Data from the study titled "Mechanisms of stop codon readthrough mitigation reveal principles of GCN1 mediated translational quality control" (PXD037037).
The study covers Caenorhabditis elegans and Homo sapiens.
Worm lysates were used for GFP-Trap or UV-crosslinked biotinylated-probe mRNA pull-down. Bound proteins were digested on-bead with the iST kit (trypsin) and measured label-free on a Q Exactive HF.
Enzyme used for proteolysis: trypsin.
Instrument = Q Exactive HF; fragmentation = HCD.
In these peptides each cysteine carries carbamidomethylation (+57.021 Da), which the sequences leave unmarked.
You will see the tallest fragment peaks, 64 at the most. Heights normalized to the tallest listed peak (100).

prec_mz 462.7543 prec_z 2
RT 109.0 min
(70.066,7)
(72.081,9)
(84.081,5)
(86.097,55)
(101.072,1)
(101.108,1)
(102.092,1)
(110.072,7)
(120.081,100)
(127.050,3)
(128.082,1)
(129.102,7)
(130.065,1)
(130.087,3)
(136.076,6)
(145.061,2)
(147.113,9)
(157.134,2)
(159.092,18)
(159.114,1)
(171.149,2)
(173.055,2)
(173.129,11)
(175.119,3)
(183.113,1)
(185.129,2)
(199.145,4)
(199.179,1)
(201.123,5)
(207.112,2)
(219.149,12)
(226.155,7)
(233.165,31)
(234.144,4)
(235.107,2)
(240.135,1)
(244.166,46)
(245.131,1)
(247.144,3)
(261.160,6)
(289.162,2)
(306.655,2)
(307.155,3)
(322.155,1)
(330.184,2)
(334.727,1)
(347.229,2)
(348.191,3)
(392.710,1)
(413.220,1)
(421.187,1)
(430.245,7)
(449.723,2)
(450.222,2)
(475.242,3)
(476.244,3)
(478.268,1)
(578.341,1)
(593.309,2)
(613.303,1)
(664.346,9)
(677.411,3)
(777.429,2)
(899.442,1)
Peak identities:
  147.113 y1 +K
  244.166 y2 +P
  430.245 y3 +W
  593.309 y4 +Y
  664.346 y5 +A
  777.429 y6 +L
  261.160 b2 +FL
  129.102 y1-H2O
  130.087 y1-NH3
  226.155 y2-H2O
  413.220 y3-NH3
  233.165 a2
  157.134 int. LA-CO
  185.129 int. LA
  207.112 int. AY-CO
  235.107 int. AY
  348.191 int. LAY
  421.187 int. AYW
  70.066 P immonium
  84.081 K-NH3 immonium
  86.097 L/I immonium
  101.108 K immonium
  120.081 F immonium
  136.076 Y immonium
  159.092 W immonium
Peptide: FLAYWPK
Reliability: almost certain, 99%
Alternative assignments: -
Mods: none
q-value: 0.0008
Protein: N-alpha-acetyltransferase 16, NatA auxiliary subunit (hpo-29, Q8WTL6)
Residues: 710-716
Protein's organism: Caenorhabditis elegans
Neutral mass: 923.494 Da